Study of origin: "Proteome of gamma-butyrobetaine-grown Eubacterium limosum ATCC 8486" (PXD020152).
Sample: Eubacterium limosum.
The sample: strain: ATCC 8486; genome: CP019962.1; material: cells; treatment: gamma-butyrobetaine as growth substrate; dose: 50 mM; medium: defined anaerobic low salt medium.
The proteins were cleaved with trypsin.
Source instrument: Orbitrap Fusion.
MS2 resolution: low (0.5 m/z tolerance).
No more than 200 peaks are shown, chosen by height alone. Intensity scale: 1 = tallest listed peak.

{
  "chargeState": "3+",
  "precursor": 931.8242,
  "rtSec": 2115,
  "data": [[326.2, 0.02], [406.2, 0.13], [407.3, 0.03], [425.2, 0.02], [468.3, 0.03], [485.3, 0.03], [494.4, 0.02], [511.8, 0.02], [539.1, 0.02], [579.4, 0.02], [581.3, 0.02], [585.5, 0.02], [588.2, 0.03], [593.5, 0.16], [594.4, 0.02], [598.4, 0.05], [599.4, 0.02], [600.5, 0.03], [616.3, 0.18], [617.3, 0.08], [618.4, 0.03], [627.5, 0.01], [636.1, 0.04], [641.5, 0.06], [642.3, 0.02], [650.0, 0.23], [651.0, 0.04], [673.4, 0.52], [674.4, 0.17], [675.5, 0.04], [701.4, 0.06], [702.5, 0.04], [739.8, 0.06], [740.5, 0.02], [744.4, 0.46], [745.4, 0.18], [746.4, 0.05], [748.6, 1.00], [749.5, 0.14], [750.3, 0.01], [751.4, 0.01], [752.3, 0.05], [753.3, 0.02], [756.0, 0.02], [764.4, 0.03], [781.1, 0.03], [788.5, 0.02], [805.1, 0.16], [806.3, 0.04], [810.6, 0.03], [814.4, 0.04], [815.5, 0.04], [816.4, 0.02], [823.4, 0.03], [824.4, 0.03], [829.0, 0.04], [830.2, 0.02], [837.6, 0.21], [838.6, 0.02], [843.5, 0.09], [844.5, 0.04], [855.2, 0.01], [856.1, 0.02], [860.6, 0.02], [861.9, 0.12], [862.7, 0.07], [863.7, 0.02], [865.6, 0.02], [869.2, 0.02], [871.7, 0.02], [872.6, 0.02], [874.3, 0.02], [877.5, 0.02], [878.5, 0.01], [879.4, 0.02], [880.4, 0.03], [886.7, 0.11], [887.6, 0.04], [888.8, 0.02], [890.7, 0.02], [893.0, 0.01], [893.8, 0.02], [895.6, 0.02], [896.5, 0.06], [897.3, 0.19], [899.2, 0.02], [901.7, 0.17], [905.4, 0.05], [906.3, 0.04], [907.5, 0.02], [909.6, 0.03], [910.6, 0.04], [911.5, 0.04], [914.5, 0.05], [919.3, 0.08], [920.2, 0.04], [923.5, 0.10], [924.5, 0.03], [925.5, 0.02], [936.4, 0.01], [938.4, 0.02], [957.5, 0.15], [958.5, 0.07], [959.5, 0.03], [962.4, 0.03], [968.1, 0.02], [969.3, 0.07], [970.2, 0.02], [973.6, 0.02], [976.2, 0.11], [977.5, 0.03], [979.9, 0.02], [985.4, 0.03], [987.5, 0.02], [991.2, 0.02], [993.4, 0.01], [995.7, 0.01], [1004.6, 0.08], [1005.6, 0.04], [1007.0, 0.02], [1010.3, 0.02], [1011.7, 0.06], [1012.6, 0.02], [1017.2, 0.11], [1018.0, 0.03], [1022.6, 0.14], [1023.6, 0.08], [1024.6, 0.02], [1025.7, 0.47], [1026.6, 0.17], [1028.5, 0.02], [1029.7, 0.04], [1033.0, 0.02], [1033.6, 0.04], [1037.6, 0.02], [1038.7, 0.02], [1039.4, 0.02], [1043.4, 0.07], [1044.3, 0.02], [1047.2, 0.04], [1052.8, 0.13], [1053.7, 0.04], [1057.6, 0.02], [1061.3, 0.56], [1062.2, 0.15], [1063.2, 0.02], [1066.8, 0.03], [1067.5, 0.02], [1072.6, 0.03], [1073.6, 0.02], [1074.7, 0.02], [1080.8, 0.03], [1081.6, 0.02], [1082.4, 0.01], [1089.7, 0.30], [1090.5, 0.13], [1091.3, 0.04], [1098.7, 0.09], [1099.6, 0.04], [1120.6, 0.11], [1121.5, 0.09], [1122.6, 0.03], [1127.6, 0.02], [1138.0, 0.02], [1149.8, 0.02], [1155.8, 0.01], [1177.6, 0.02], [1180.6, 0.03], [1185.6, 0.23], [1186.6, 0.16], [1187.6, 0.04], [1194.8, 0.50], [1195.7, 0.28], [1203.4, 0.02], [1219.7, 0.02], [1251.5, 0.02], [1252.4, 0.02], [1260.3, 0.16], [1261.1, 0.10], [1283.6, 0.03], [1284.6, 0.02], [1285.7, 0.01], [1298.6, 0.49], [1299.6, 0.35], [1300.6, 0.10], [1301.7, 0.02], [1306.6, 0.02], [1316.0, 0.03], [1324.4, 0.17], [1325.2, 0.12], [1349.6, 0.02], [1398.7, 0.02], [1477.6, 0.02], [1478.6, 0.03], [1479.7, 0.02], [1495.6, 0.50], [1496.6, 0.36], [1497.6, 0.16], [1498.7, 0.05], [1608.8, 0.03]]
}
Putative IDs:
1) IKELNPEVVYIPDYYNVAGPIMQK: 99%
Modifications: none; Backbone bonds with an ion: 16 of 23; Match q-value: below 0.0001; Neutral mass: 2792.451 Da; Order taken from the database: I1-N5, P6-V8, P20-I21
What each peak is: 406.2 = y3 | 616.3 = y5 | 673.4 = y6 | 744.4 = y7 | 843.5 = y8 | 957.5 = y9 | 1120.6 = y10 | 1283.6 = y11 | 1398.7 = y12 | 1495.6 = y13 | 748.6 = y13^2 | 1608.8 = y14 | 805.1 = y14^2 | 886.7 = y15^2 | 1098.7 = y19^2 | 923.5 = b8 | 1022.6 = b9 | 1185.6 = b10 | 593.5 = b10^2 | 1298.6 = b11 | 650.0 = b11^2 | 837.6 = b14^2 | 976.2 = b16^2 | 1025.7 = b17^2 | 1061.3 = b18^2 | 1194.8 = b21^2 | 1260.3 = b22^2 | 1324.4 = b23^2 | 581.3 = b5-17 | 1089.7 = b19^2 or y19-18^2 | 407.3 = y3 M+1 | 617.3 = y5 M+1 | 674.4 = y6 M+1 | 745.4 = y7 M+1 | 844.5 = y8 M+1 | 924.5 = b8 M+1 | 958.5 = y9 M+1 | 1023.6 = b9 M+1 | 1121.5 = y10 M+1 | 1186.6 = b10 M+1 | 1284.6 = y11 M+1 | 1299.6 = b11 M+1 | 1496.6 = y13 M+1